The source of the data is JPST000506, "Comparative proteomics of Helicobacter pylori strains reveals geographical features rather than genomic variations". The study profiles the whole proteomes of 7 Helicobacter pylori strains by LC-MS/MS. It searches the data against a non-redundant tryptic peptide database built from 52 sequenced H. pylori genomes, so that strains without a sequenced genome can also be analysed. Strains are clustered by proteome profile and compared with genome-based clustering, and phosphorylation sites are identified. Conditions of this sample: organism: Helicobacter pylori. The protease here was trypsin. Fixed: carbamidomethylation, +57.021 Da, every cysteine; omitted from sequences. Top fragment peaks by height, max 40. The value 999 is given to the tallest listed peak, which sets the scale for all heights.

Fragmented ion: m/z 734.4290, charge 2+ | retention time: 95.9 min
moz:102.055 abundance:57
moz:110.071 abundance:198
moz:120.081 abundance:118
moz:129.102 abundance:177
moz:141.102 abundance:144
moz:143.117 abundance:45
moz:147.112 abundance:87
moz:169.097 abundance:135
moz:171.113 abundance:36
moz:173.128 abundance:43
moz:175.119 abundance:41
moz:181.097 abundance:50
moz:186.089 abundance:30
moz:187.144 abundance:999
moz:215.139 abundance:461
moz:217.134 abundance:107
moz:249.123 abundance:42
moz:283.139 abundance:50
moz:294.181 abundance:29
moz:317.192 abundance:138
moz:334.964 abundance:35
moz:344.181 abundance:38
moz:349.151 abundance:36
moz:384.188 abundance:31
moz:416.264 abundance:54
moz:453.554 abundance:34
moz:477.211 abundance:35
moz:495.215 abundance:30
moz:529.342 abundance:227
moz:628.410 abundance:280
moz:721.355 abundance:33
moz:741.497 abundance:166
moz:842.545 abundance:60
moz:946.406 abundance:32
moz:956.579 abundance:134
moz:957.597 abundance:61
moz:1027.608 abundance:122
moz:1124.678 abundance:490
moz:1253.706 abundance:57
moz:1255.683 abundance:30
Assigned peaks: 175.12 y1+; 317.19 y3+; 416.26 y4+; 529.34 y5+; 628.41 y6+; 741.50 y7+; 842.55 y8+; 956.58 y9+; 1027.61 y10+; 1124.68 y11+; 1253.71 y12+; 215.14 b2+; 344.18 b3+; 187.14 a2+; 141.10 int. PA-CO; 143.12 int. VA-CO; 169.10 int. PA; 171.11 int. VA; 186.09 int. AN; 283.14 int. PAN; 384.19 int. PANT; 102.06 E immonium
Possible peptides:
#1 TIEPANTLVLVAAR: very high, 99%
Modifications: none
Elemental formula: C65H114N18O20
Theoretical neutral mass: 1466.8457 Da
Protein match: Pantothenate synthetase (panC, Q9ZN52)
Organism: Helicobacter pylori